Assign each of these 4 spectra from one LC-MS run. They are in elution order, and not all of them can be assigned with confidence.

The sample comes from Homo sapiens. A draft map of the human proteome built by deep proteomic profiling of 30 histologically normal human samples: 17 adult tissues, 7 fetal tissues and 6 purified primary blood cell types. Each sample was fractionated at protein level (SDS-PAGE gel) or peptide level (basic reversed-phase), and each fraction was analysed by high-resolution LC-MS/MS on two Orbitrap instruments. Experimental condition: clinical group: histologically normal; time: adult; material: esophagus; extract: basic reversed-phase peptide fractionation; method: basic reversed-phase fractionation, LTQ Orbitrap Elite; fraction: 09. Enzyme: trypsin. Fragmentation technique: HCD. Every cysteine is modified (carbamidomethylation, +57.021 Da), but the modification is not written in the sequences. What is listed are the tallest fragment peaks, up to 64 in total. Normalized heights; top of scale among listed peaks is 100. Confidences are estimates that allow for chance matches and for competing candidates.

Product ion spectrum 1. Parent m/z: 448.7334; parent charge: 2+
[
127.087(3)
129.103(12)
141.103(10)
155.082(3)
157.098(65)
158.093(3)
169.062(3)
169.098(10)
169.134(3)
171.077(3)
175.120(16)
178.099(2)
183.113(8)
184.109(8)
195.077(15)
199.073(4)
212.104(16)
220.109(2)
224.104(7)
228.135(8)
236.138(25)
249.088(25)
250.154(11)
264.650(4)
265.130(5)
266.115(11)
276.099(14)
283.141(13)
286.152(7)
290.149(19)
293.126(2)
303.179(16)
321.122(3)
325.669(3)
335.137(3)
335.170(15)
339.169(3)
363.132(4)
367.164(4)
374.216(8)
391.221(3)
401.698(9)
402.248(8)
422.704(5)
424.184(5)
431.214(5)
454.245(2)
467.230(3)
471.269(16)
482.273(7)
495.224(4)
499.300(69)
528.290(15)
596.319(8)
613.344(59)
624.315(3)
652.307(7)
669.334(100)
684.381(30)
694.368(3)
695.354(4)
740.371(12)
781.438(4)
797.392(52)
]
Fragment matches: 158.093 [y1-NH3] | 175.120 [y1] | 184.109 [a2] | 195.077 [b2-NH3] | 212.104 [b2] | 250.154 [y4 2+] | 265.130 [b3-H2O] | 266.115 [b3-NH3] | 283.141 [b3] | 286.152 [y2-NH3] | 303.179 [y2] | 391.221 [y7 2+] | 402.248 [y3] | 482.273 [y4-NH3] | 499.300 [y4] | 596.319 [y5-NH3] | 613.344 [y5] | 684.381 [y6] | 781.438 [y7]
Suggested sequence: NPANPVQR as its M+1 isotope [tentative, 55%]; or N(deam)PANPVQR [speculative, 35%]
The 1 Da shift has two readings: isotope or deamidation.

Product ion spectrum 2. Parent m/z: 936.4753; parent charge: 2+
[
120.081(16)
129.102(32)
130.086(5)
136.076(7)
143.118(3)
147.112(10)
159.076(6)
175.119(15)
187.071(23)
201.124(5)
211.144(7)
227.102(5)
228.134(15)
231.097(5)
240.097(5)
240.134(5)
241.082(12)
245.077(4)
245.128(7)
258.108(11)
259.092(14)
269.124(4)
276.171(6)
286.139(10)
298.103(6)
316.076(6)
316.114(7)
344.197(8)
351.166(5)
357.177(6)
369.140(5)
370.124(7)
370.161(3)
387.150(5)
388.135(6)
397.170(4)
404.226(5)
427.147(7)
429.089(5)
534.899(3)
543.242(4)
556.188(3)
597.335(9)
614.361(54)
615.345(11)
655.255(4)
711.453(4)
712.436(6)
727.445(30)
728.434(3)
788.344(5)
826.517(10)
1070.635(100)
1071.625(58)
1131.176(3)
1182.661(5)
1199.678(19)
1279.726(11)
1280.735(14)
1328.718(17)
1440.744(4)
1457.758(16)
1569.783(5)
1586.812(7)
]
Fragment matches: 120.081 [imm F] | 159.076 [a2] | 175.119 [y1] | 187.071 [b2] | 211.144 [LP internal] | 227.102 [EP internal] | 231.097 [Q(deam)E-CO internal] | 241.082 [Q(deam)E-H2O internal] | 245.128 [PF internal] | 259.092 [Q(deam)E internal] | 286.139 [b3] | 344.197 [PFV internal] | 370.124 [Q(deam)EE-H2O internal] | 388.135 [Q(deam)EE internal] | 397.170 [b4-H2O] | 404.226 [y3] | 597.335 [y5-NH3] | 614.361 [y5] | 655.255 [b6-H2O] | 727.445 [y6] | 826.517 [y7] | 1070.635 [y9] | 1182.661 [y10-NH3] | 1199.678 [y10] | 1328.718 [y11] | 1440.744 [y12-NH3] | 1457.758 [y12] | 1586.812 [y13]
Suggested sequence: GEVQ(deam)EEEPFVLPLTQR [good, 85%]; or GEVQEEEPFVLPLTQR as its M+1 isotope [speculative, 15%]
The 1 Da shift has two readings: isotope or deamidation.
Share of listed intensity explained: 59%
Protein match: Titin (TTN, Q8WZ42)

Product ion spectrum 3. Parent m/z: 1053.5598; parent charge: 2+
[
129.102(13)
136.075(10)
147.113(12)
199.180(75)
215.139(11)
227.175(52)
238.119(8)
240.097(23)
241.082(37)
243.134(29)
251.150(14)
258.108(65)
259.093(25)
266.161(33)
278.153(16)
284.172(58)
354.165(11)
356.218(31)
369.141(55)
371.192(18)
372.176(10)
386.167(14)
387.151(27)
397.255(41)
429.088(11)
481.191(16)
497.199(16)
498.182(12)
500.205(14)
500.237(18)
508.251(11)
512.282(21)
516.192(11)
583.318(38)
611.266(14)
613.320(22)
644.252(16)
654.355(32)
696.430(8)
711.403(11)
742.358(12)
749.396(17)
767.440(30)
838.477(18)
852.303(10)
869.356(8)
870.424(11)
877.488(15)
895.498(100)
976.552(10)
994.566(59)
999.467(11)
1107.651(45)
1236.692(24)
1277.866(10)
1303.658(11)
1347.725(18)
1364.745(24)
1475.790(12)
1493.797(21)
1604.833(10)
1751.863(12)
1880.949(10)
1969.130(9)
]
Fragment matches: 129.102 [y1-H2O] | 147.113 [y1] | 199.180 [a2] | 215.139 [IQ(deam)-CO internal] | 227.175 [b2] | 240.097 [EQ-H2O internal] | 241.082 [Q(deam)E-H2O internal] | 243.134 [IQ(deam) internal] | 251.150 [LH internal] | 258.108 [EQ internal] | 259.093 [Q(deam)E internal] | 266.161 [y2-H2O] | 284.172 [y2] | 354.165 [IQ(deam)E-H2O internal] | 356.218 [b3] | 369.141 [Q(deam)EQ-H2O internal] | 371.192 [QEL internal] | 372.176 [IQ(deam)E internal] | 386.167 [QEQ internal] | 387.151 [Q(deam)EQ internal] | 397.255 [y3] | 500.237 [IQ(deam)EQ internal] | 512.282 [y4] | 516.192 [Q(deam)EQE internal] | 583.318 [y5] | 613.320 [b5] | 654.355 [y6] | 742.358 [b6] | 767.440 [y7] | 838.477 [y8] | 870.424 [b7] | 877.488 [y9-H2O] | 895.498 [y9] | 976.552 [y10-H2O] | 994.566 [y10] | 999.467 [b8] | 1107.651 [y11] | 1236.692 [y12] | 1347.725 [y13-NH3] | 1364.745 [y13] | 1475.790 [y14-H2O] | 1493.797 [y14] | 1604.833 [y15-NH3]
Suggested sequence: LIQ(deam)EQEQELVGALAADLHK [good, 95%]
Share of listed intensity explained: 83%
Protein match: Aldehyde dehydrogenase, dimeric NADP-preferring (ALDH3A1, P30838)

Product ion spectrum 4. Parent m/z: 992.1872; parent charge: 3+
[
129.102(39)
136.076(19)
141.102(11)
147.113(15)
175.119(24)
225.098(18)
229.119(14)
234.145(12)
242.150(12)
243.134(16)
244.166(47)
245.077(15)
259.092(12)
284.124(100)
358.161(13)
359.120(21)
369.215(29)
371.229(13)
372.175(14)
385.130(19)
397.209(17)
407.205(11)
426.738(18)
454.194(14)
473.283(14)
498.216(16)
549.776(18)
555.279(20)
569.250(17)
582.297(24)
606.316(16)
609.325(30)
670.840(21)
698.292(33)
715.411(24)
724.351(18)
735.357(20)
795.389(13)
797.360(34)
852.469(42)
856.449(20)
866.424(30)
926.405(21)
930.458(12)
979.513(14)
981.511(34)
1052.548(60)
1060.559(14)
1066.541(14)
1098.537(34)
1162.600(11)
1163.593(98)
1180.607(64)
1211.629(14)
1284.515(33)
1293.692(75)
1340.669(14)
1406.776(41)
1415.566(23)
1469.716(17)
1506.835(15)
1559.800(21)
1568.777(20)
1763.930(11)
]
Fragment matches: 175.119 [y1] | 229.119 [EV internal] | 242.150 [LQ internal] | 243.134 [LE internal] | 245.077 [ED internal] | 259.092 [EE internal] | 358.161 [LED internal] | 371.229 [b3] | 372.175 [LEE internal] | 426.738 [y7 2+] | 473.283 [y4] | 549.776 [b10 2+] | 582.297 [y10-NH3 2+] | 606.316 [b11 2+] | 670.840 [b12 2+] | 715.411 [y6] | 735.357 [b13 2+] | 852.469 [y7] | 856.449 [b7] | 981.511 [y8] | 1052.548 [y9] | 1098.537 [b10] | 1162.600 [y10-H2O] | 1180.607 [y10] | 1211.629 [b11] | 1293.692 [y11] | 1340.669 [b12] | 1406.776 [y12] | 1469.716 [b13] | 1568.777 [b14] | 1763.930 [y15]
Suggested sequence: KLEDQ(deam)LQGGQLEEVILQAEHELNLAR [speculative, 35%]; or KLEDQLQ(deam)GGQLEEVILQAEHELNLAR [speculative, 30%]; or KLEDQLQGGQ(deam)LEEVILQAEHELNLAR [speculative, 30%]
The site of the modification is ambiguous.
Protein match: NADH dehydrogenase [ubiquinone] 1 alpha subcomplex subunit 5 (NDUFA5, Q16718)